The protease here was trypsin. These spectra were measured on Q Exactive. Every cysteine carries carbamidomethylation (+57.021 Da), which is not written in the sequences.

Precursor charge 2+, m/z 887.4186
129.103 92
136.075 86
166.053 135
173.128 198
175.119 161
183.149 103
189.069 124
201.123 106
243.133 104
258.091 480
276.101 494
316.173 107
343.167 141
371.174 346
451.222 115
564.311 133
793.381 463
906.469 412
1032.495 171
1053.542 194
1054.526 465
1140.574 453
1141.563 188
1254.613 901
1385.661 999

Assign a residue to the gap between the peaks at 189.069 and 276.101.
Difference 87.032, in line with serine (S) (residue mass 87.032).

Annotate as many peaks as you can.
175.12 y1+ +R
451.22 y3+ +FE
564.31 y4+ +I
793.38 y6+ +ND
906.47 y7+ +I
1053.54 y8+ +F
1140.57 y9+ +S
1254.61 y10+ +N
1385.66 y11+ +M
189.07 b2+ +GM
276.10 b3+ +S
258.09 b3-H2O+
371.17 b4-H2O+
173.13 internal SI-CO
201.12 internal SI

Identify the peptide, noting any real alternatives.
  GMSIMNSFINDIFER - high

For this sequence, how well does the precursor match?
Theory gives m/z 887.4186; the error is then 0.0 ppm.

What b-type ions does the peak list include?
b2 and b3.

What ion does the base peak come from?
The ion y11+ gives the peak at m/z 1385.661; it corresponds to the last 11 residues (MNSFINDIFER), charge 1+.

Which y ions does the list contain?
y1, y3, y4, y6, y7, y8, y9, y10 and y11.